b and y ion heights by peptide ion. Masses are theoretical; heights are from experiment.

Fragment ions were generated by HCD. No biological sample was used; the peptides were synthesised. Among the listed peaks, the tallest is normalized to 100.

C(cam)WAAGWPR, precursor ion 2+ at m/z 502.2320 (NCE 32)
mz: 175.1190, abundance: 4, id: y1
mz: 272.1717, abundance: 13, id: y2
mz: 347.1172, abundance: 18, id: b2
mz: 418.1544, abundance: 15, id: b3
mz: 422.2166, abundance: 1, id: y7^2+
mz: 458.2510, abundance: 4, id: y3
mz: 489.1915, abundance: 1, id: b4
mz: 515.2725, abundance: 25, id: y4
mz: 546.2130, abundance: 1, id: b5
mz: 586.3096, abundance: 42, id: y5
mz: 657.3467, abundance: 100, id: y6
mz: 843.4260, abundance: 10, id: y7

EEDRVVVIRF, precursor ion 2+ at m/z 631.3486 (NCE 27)
mz: 166.0863, abundance: 59, id: y1
mz: 322.1874, abundance: 5, id: y2
mz: 435.2714, abundance: 6, id: y3
mz: 444.7925, abundance: 60, id: y7^2+
mz: 502.3060, abundance: 100, id: y8^2+
mz: 530.2205, abundance: 9, id: b4
mz: 534.3398, abundance: 11, id: y4
mz: 548.8091, abundance: 48, id: b9^2+
mz: 566.8273, abundance: 28, id: y9^2+
mz: 633.4083, abundance: 15, id: y5
mz: 728.3574, abundance: 7, id: b6
mz: 732.4767, abundance: 19, id: y6
mz: 827.4258, abundance: 19, id: b7
mz: 940.5098, abundance: 17, id: b8

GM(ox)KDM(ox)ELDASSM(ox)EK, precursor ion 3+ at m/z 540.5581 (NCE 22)
mz: 147.1128, abundance: 3, id: y1
mz: 205.0641, abundance: 5, id: b2
mz: 276.1554, abundance: 2, id: y2
mz: 298.1143, abundance: 2, id: b5^2+
mz: 299.1311, abundance: 4, id: y5^2+
mz: 334.6496, abundance: 6, id: y6^2+
mz: 362.6357, abundance: 18, id: b6^2+
mz: 392.1631, abundance: 7, id: y7^2+
mz: 419.1777, abundance: 54, id: b7^2+
mz: 423.1908, abundance: 2, id: y3
mz: 448.1860, abundance: 2, id: b4
mz: 448.7051, abundance: 8, id: y8^2+
mz: 476.6912, abundance: 54, id: b8^2+
mz: 510.2228, abundance: 22, id: y4
mz: 512.2097, abundance: 23, id: b9^2+
mz: 513.2264, abundance: 9, id: y9^2+
mz: 555.7257, abundance: 7, id: b10^2+
mz: 595.2214, abundance: 5, id: b5
mz: 597.2549, abundance: 54, id: y5
mz: 668.2920, abundance: 49, id: y6
mz: 708.3051, abundance: 31, id: y12^2+
mz: 724.2640, abundance: 33, id: b6
mz: 783.3189, abundance: 100, id: y7
mz: 837.3481, abundance: 9, id: b7
mz: 896.4030, abundance: 8, id: y8
mz: 952.3751, abundance: 6, id: b8

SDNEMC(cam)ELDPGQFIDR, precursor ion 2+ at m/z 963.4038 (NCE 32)
mz: 175.1190, abundance: 21, id: y1
mz: 203.0663, abundance: 4, id: b2
mz: 290.1459, abundance: 6, id: y2
mz: 317.1092, abundance: 7, id: b3
mz: 403.2299, abundance: 5, id: y3
mz: 446.1518, abundance: 14, id: b4
mz: 550.2984, abundance: 7, id: y4
mz: 577.1923, abundance: 3, id: b5
mz: 735.3784, abundance: 2, id: y6
mz: 737.2229, abundance: 2, id: b6
mz: 832.4312, abundance: 100, id: y7
mz: 947.4581, abundance: 10, id: y8
mz: 1060.5422, abundance: 6, id: y9
mz: 1189.5848, abundance: 4, id: y10
mz: 1480.6559, abundance: 2, id: y12

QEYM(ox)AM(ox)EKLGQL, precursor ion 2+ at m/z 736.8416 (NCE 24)
mz: 132.1019, abundance: 12, id: y1
mz: 258.1085, abundance: 81, id: b2
mz: 260.1605, abundance: 31, id: y2
mz: 317.1819, abundance: 42, id: y3
mz: 421.1718, abundance: 34, id: b3
mz: 430.2660, abundance: 25, id: y4
mz: 526.7594, abundance: 27, id: y9^2+
mz: 558.3610, abundance: 49, id: y5
mz: 568.2072, abundance: 22, id: b4
mz: 578.7543, abundance: 9, id: b9^2+
mz: 607.2650, abundance: 32, id: b10^2+
mz: 608.2910, abundance: 92, id: y10^2+
mz: 671.2943, abundance: 64, id: b11^2+
mz: 672.8123, abundance: 8, id: y11^2+
mz: 687.4036, abundance: 45, id: y6
mz: 786.2797, abundance: 14, id: b6
mz: 834.4390, abundance: 55, id: y7
mz: 905.4761, abundance: 100, id: y8
mz: 915.3223, abundance: 16, id: b7
mz: 1043.4172, abundance: 9, id: b8
mz: 1052.5115, abundance: 42, id: y9
mz: 1156.5013, abundance: 24, id: b9
mz: 1213.5228, abundance: 14, id: b10
mz: 1215.5748, abundance: 68, id: y10
mz: 1344.6174, abundance: 5, id: y11

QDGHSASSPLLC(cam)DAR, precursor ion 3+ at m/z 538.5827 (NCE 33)
mz: 175.1190, abundance: 34, id: y1
mz: 246.1561, abundance: 61, id: y2
mz: 317.6525, abundance: 13, id: y5^2+
mz: 342.1408, abundance: 7, id: b7^2+
mz: 361.1830, abundance: 10, id: y3
mz: 422.7209, abundance: 26, id: y7^2+
mz: 521.2137, abundance: 75, id: y4
mz: 545.2715, abundance: 12, id: y10^2+
mz: 588.7875, abundance: 11, id: y11^2+
mz: 634.2977, abundance: 100, id: y5
mz: 657.3170, abundance: 10, id: y12^2+
mz: 743.3412, abundance: 10, id: y14^2+
mz: 747.3818, abundance: 38, id: y6
mz: 770.3064, abundance: 23, id: b8
mz: 844.4346, abundance: 31, id: y7
mz: 980.4432, abundance: 13, id: b10

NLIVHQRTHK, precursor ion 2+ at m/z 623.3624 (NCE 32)
mz: 147.1128, abundance: 14, id: y1
mz: 228.1343, abundance: 96, id: b2
mz: 284.1717, abundance: 9, id: y2
mz: 341.2183, abundance: 67, id: b3
mz: 385.2194, abundance: 5, id: y3
mz: 403.7226, abundance: 23, id: y6^2+
mz: 440.2867, abundance: 10, id: b4
mz: 453.2568, abundance: 26, id: y7^2+
mz: 481.7802, abundance: 3, id: b8^2+
mz: 509.7989, abundance: 43, id: y8^2+
mz: 541.3205, abundance: 21, id: y4
mz: 550.3096, abundance: 21, id: b9^2+
mz: 566.3409, abundance: 13, id: y9^2+
mz: 577.3456, abundance: 10, id: b5
mz: 669.3791, abundance: 37, id: y5
mz: 705.4042, abundance: 5, id: b6
mz: 806.4380, abundance: 89, id: y6
mz: 861.5054, abundance: 6, id: b7
mz: 905.5064, abundance: 100, id: y7
mz: 962.5530, abundance: 8, id: b8
mz: 1018.5905, abundance: 43, id: y8
mz: 1099.6119, abundance: 6, id: b9

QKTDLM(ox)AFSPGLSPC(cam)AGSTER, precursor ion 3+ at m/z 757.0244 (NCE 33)
mz: 175.1190, abundance: 10, id: y1
mz: 257.1608, abundance: 1, id: b2
mz: 304.1616, abundance: 1, id: y2
mz: 358.2085, abundance: 1, id: b3
mz: 390.6689, abundance: 2, id: y7^2+
mz: 402.6996, abundance: 1, id: b7^2+
mz: 405.2092, abundance: 2, id: y3
mz: 439.1953, abundance: 34, id: y8^2+
mz: 482.7113, abundance: 4, id: y9^2+
mz: 492.2412, abundance: 3, id: y4
mz: 549.2627, abundance: 19, id: y5
mz: 586.3195, abundance: 1, id: b5
mz: 616.2904, abundance: 9, id: y12^2+
mz: 620.2998, abundance: 26, id: y6
mz: 653.3290, abundance: 1, id: b12^2+
mz: 659.8065, abundance: 2, id: y13^2+
mz: 733.3406, abundance: 2, id: y14^2+
mz: 733.3549, abundance: 2, id: b6
mz: 780.3305, abundance: 31, id: y7
mz: 804.3920, abundance: 4, id: b7
mz: 877.3832, abundance: 100, id: y8
mz: 951.4604, abundance: 2, id: b8
mz: 964.4153, abundance: 38, id: y9
mz: 1038.4924, abundance: 4, id: b9
mz: 1077.4994, abundance: 7, id: y10
mz: 1134.5208, abundance: 12, id: y11
mz: 1135.5452, abundance: 5, id: b10
mz: 1192.5667, abundance: 2, id: b11
mz: 1231.5736, abundance: 23, id: y12
mz: 1318.6056, abundance: 5, id: y13
mz: 1465.6740, abundance: 1, id: y14

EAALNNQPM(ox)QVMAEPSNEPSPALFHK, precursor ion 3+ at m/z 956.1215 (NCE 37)
mz: 147.1128, abundance: 11, id: y1
mz: 201.0870, abundance: 52, id: b2
mz: 272.1241, abundance: 51, id: b3
mz: 284.1717, abundance: 41, id: y2
mz: 356.7107, abundance: 5, id: y6^2+
mz: 385.2082, abundance: 8, id: b4
mz: 431.2401, abundance: 31, id: y3
mz: 448.7531, abundance: 5, id: y8^2+
mz: 499.2511, abundance: 5, id: b5
mz: 544.3242, abundance: 12, id: y4
mz: 615.3613, abundance: 6, id: y5
mz: 662.3383, abundance: 11, id: y12^2+
mz: 712.4141, abundance: 60, id: y6
mz: 741.3526, abundance: 19, id: b7
mz: 799.4461, abundance: 13, id: y7
mz: 896.4988, abundance: 100, id: y8
mz: 941.4618, abundance: 4, id: y17^2+
mz: 1025.5415, abundance: 8, id: y9
mz: 1139.5844, abundance: 13, id: y10
mz: 1212.5677, abundance: 4, id: b11
mz: 1226.6165, abundance: 11, id: y11
mz: 1323.6692, abundance: 81, id: y12
mz: 1452.7118, abundance: 6, id: y13
mz: 1523.7489, abundance: 7, id: y14
mz: 1654.7894, abundance: 6, id: y15
mz: 1753.8578, abundance: 5, id: y16

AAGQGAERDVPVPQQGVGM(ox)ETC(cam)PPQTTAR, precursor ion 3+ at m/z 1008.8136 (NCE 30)
mz: 143.0815, abundance: 1, id: b2
mz: 175.1190, abundance: 4, id: y1
mz: 200.1030, abundance: 1, id: b3
mz: 246.1561, abundance: 5, id: y2
mz: 337.1850, abundance: 2, id: y6^2+
mz: 347.2037, abundance: 7, id: y3
mz: 385.7114, abundance: 19, id: y7^2+
mz: 428.6990, abundance: 1, id: b9^2+
mz: 448.2514, abundance: 9, id: y4
mz: 465.7267, abundance: 1, id: y8^2+
mz: 478.2332, abundance: 1, id: b10^2+
mz: 526.7596, abundance: 5, id: b11^2+
mz: 576.2938, abundance: 3, id: b12^2+
mz: 576.3100, abundance: 3, id: y5
mz: 624.8202, abundance: 1, id: b13^2+
mz: 673.3628, abundance: 9, id: y6
mz: 682.8003, abundance: 2, id: y12^2+
mz: 688.8495, abundance: 1, id: b14^2+
mz: 732.3345, abundance: 1, id: y13^2+
mz: 741.3638, abundance: 2, id: b8
mz: 752.8788, abundance: 2, id: b15^2+
mz: 760.8452, abundance: 2, id: y14^2+
mz: 770.4155, abundance: 62, id: y7
mz: 781.3895, abundance: 5, id: b16^2+
mz: 824.8745, abundance: 5, id: y15^2+
mz: 830.9237, abundance: 2, id: b17^2+
mz: 856.3907, abundance: 8, id: b9
mz: 859.4344, abundance: 1, id: b18^2+
mz: 888.9038, abundance: 1, id: y16^2+
mz: 930.4462, abundance: 17, id: y8
mz: 937.4302, abundance: 62, id: y17^2+
mz: 955.4592, abundance: 33, id: b10
mz: 997.4734, abundance: 1, id: b20^2+
mz: 1031.4939, abundance: 15, id: y9
mz: 1035.4907, abundance: 6, id: y19^2+
mz: 1052.5120, abundance: 1, id: b11
mz: 1128.0126, abundance: 1, id: b22^2+
mz: 1142.5385, abundance: 1, id: y21^2+
mz: 1151.5803, abundance: 100, id: b12
mz: 1160.5365, abundance: 10, id: y10
mz: 1307.5719, abundance: 3, id: y11
mz: 1349.1396, abundance: 2, id: y25^2+
mz: 1364.5933, abundance: 19, id: y12
mz: 1376.6917, abundance: 7, id: b14
mz: 1463.6617, abundance: 3, id: y13
mz: 1504.7502, abundance: 5, id: b15
mz: 1520.6832, abundance: 8, id: y14
mz: 1561.7717, abundance: 2, id: b16
mz: 1648.7418, abundance: 2, id: y15
mz: 1660.8402, abundance: 3, id: b17
mz: 1717.8616, abundance: 1, id: b18
mz: 1873.8531, abundance: 1, id: y17

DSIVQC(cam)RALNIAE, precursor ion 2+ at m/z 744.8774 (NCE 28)
mz: 148.0604, abundance: 39, id: y1
mz: 203.0663, abundance: 14, id: b2
mz: 219.0975, abundance: 79, id: y2
mz: 316.1503, abundance: 63, id: b3
mz: 332.1816, abundance: 14, id: y3
mz: 415.2187, abundance: 36, id: b4
mz: 430.2082, abundance: 6, id: b7^2+
mz: 446.2245, abundance: 9, id: y4
mz: 465.7267, abundance: 14, id: b8^2+
mz: 522.2687, abundance: 22, id: b9^2+
mz: 543.2773, abundance: 6, id: b5
mz: 559.3086, abundance: 3, id: y5
mz: 579.2902, abundance: 100, id: b10^2+
mz: 587.3058, abundance: 3, id: y10^2+
mz: 635.8323, abundance: 69, id: b11^2+
mz: 671.3508, abundance: 7, id: b12^2+
mz: 703.3079, abundance: 3, id: b6
mz: 786.4468, abundance: 13, id: y7
mz: 859.4091, abundance: 14, id: b7
mz: 930.4462, abundance: 26, id: b8
mz: 946.4775, abundance: 33, id: y8
mz: 1043.5303, abundance: 63, id: b9
mz: 1074.5360, abundance: 60, id: y9
mz: 1157.5731, abundance: 99, id: b10
mz: 1173.6045, abundance: 34, id: y10
mz: 1270.6572, abundance: 29, id: b11
mz: 1341.6943, abundance: 5, id: b12

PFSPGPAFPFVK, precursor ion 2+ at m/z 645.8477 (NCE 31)
mz: 147.1128, abundance: 17, id: y1
mz: 245.1284, abundance: 100, id: b2
mz: 246.1812, abundance: 9, id: y2
mz: 332.1605, abundance: 94, id: b3
mz: 403.2340, abundance: 24, id: y7^2+
mz: 431.7447, abundance: 7, id: y8^2+
mz: 480.2711, abundance: 38, id: y9^2+
mz: 486.2347, abundance: 3, id: b5
mz: 490.3024, abundance: 53, id: y4
mz: 523.7871, abundance: 26, id: y10^2+
mz: 637.3708, abundance: 16, id: y5
mz: 654.3246, abundance: 4, id: b7
mz: 708.4079, abundance: 5, id: y6
mz: 801.3930, abundance: 9, id: b8
mz: 805.4607, abundance: 22, id: y7
mz: 862.4822, abundance: 27, id: y8
mz: 959.5349, abundance: 92, id: y9
mz: 1045.5142, abundance: 3, id: b10
mz: 1046.5669, abundance: 53, id: y10
mz: 1193.6354, abundance: 10, id: y11